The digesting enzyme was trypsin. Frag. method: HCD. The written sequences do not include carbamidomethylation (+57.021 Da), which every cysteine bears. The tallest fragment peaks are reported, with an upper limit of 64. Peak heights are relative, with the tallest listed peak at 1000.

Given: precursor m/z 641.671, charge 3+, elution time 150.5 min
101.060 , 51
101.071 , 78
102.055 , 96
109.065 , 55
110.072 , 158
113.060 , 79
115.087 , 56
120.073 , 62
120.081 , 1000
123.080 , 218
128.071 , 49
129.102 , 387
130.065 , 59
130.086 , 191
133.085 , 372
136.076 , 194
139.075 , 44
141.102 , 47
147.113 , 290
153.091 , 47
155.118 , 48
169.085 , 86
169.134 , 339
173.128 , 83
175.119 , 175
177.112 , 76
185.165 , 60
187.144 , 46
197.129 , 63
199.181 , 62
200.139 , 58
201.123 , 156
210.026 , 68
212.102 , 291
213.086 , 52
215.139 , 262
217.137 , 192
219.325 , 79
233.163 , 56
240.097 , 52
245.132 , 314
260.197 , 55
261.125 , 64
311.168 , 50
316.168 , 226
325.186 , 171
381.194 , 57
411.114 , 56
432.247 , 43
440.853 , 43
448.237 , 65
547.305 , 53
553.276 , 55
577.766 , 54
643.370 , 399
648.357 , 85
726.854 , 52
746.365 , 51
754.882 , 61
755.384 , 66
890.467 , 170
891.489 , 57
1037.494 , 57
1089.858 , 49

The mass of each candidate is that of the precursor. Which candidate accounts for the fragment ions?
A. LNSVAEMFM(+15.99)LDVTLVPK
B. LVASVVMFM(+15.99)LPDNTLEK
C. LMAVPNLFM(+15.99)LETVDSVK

C. b and y ions matched in the spectrum: 2 for A, 1 for B and 8 for C.

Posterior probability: 99%
Fragment matches:
147.113,y(1)
448.237,y(4)
547.305,y(5)
648.357,y(6)
890.467,y(8)
1037.494,y(9)
754.882,y(13)++
245.132,b(2)
316.168,b(3)
129.102,y(1)-H2O
130.086,y(1)-NH3
746.365,y(13)-NH3++
217.137,a(2)
311.168,internal VPN
325.186,internal PNL
102.055,immonium E
120.081,immonium F
755.384,y(13)++ iso1